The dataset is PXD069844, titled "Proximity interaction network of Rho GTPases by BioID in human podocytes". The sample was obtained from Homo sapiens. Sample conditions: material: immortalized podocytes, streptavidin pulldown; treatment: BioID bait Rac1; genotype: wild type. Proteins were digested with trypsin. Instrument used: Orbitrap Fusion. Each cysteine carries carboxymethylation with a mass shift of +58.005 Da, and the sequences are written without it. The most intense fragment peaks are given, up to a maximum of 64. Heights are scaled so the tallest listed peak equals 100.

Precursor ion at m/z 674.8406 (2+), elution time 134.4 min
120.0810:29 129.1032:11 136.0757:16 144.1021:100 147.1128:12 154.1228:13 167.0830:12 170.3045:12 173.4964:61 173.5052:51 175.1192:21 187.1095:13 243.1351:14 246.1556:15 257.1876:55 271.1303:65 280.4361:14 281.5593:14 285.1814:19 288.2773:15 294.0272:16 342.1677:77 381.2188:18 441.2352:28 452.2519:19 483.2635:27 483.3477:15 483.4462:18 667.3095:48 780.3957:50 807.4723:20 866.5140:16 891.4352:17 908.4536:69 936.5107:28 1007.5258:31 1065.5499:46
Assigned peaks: {"175.1192": "y1+", "246.1556": "y2+", "667.3095": "y5+", "780.3957": "y6+", "908.4536": "y7+", "1007.5258": "y8+", "271.1303": "b2+", "342.1677": "b3+", "441.2352": "b4+", "891.4352": "y7-NH3+", "243.1351": "a2+", "136.0757": "immonium Y"}
Proposed peptide: [Formyl]-ELAVQIYEEAR
Confidence: 90%
Modified residues: formylation on the N-terminus
Elemental formula: C59H93N15O21
Mass error: -0.3 ppm
Matched intensity: 41%
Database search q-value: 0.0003
Stretches of unproven order: E1-L2, Y7-E9